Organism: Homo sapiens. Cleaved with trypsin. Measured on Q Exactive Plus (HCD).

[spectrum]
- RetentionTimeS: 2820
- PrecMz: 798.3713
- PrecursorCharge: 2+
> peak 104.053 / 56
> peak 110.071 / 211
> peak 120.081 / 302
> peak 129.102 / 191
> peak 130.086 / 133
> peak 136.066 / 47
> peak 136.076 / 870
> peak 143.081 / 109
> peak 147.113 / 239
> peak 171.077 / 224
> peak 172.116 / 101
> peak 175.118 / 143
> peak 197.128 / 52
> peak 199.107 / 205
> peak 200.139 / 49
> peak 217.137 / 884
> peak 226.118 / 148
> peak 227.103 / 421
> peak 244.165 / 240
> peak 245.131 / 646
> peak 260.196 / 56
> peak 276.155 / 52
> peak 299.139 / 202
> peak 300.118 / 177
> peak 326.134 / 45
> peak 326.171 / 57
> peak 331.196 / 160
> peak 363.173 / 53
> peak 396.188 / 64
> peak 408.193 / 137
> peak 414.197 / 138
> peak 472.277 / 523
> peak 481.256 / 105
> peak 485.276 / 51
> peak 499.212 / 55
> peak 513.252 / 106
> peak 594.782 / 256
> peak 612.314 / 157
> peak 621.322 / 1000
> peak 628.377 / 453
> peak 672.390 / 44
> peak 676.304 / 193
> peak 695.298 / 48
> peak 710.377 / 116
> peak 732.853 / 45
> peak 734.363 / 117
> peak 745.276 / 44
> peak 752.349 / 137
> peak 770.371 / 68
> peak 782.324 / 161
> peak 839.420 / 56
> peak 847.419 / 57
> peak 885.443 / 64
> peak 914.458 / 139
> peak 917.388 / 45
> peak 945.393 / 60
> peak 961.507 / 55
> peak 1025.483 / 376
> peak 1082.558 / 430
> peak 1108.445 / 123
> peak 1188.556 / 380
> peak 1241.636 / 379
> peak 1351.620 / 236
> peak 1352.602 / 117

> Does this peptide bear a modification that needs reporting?
Modifications to report: none.

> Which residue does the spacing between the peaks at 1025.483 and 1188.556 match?
The match is tyrosine (Y): gap 163.073, residue mass 163.063.

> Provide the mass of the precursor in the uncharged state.
That works out to 1594.728 Da: (m/z − 1.00728) × 2.

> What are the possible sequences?
MLYYGEEHELSPK (confident, 99%)

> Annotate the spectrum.
104.053 imm(M); 110.071 imm(H); 129.102 y1-H2O; 130.086 y1-NH3; 136.076 imm(Y); 147.113 y1; 217.137 a2; 244.165 y2; 245.131 b2; 331.196 y3; 408.193 b3; 513.252 y9++; 594.782 y10++; 676.304 y11++; 710.377 y6; 732.853 y12++; 839.420 y7; 1025.483 y9; 1188.556 y10; 1351.620 y11; 1352.602 b11
Further peaks fit a co-eluting peptide: GAPEPGTQDASIPVEK/2 at m/z 798.40, with 226.118 b3; 276.155 y2; 472.277 y4; 672.390 y6; 1241.636 y12